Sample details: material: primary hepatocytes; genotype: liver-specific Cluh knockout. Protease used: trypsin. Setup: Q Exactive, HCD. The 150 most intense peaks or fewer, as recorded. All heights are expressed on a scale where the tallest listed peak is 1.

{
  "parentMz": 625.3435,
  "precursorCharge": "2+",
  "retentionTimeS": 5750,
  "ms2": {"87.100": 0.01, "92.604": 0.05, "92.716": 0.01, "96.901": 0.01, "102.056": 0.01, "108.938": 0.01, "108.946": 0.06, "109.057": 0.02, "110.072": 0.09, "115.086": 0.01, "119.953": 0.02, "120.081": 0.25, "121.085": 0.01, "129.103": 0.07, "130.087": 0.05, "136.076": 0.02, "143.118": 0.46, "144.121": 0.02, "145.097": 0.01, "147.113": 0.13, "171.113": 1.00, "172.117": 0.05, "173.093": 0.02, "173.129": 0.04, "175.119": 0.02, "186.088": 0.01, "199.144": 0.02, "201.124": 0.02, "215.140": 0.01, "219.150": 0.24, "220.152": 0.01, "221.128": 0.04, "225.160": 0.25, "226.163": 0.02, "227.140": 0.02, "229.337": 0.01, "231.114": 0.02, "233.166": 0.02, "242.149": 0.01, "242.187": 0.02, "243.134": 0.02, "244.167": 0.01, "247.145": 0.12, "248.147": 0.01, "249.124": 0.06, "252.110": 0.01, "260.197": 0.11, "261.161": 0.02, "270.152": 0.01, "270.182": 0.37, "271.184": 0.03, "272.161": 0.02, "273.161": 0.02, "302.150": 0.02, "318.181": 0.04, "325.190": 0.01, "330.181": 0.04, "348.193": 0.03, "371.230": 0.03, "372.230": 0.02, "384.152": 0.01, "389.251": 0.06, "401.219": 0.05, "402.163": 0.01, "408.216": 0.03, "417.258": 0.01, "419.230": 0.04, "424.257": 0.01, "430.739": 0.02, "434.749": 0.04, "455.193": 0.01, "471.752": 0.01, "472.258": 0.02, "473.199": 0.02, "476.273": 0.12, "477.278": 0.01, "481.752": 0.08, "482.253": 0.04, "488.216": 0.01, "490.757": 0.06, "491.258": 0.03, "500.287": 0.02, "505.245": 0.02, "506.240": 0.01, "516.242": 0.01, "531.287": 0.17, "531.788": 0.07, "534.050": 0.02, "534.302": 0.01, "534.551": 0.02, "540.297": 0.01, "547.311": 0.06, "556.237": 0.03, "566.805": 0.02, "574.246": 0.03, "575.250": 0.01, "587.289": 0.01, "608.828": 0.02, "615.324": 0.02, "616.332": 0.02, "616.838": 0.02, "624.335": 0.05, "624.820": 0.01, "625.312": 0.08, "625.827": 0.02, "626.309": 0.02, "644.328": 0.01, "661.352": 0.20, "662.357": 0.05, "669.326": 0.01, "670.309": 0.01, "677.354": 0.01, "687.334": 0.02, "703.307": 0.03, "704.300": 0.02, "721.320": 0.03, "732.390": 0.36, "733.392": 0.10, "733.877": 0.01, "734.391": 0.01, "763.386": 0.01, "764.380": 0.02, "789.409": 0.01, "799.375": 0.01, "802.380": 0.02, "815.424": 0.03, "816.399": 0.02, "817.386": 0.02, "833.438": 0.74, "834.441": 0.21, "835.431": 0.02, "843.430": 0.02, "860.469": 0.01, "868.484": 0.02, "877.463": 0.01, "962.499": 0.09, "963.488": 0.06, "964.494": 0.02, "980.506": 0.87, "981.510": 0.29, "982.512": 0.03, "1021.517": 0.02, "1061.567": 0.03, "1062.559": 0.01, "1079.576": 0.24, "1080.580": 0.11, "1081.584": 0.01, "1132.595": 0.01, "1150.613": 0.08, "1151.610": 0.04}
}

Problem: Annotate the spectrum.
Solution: y1 = 147.113, y2 = 260.197, y4 = 476.273, y5 = 547.311, y6 = 661.352, y7 = 732.390, y8 = 833.438, y9 = 980.506, y9 2+ = 490.757, y10 = 1079.576, y10 2+ = 540.297, y11 = 1150.613, b2 = 171.113, b3 = 270.182, y1-H2O = 129.103, y1-NH3 = 130.087, y3-H2O = 371.230, y6-NH3 = 644.328, y8-H2O = 815.424, y8-H2O 2+ = 408.216, y9-H2O = 962.499, y9-NH3 = 963.488, y9-H2O 2+ = 481.752, y10-H2O = 1061.567, y10-H2O 2+ = 531.287, y11-H2O = 1132.595, y11-H2O 2+ = 566.805, b5-H2O = 500.287, a2 = 143.118, a3 = 242.187, internal TA-CO = 145.097, internal TA = 173.093, internal AN = 186.088, internal EI-CO = 215.140, internal VF-CO = 219.150, internal FT-CO = 221.128, internal FT-H2O = 231.114, internal EI = 243.134, internal VF = 247.145, internal FT = 249.124, internal AVF = 318.181, internal VFT-H2O = 330.181, internal VFT = 348.193, internal NASE = 402.163, internal AVFT = 419.230, immonium E = 102.056, immonium F = 120.081, immonium F isotope = 121.085, a2 isotope = 144.121, b2 isotope = 172.117, internal VF-CO isotope = 220.152, internal VF isotope = 248.147, b3 isotope = 271.184, y4 isotope = 477.278, y9-H2O 2+ isotope = 482.253, y9 2+ isotope = 491.258, y10-H2O 2+ isotope = 531.788, y6 isotope = 662.357, y7 isotope = 733.392, y7 2nd isotope = 734.391, y8 isotope = 834.441, y9-NH3 isotope = 964.494, y9 isotope = 981.510, y9 2nd isotope = 982.512, y10 isotope = 1080.580, y10 2nd isotope = 1081.584, y11 isotope = 1151.610

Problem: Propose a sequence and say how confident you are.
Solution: {"VAVFTANASEIK": "99%"}

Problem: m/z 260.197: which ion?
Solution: You are looking at y2 at m/z 260.197, which corresponds to the last 2 residues (IK), charge 1+.

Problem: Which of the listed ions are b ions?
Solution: b2 and b3.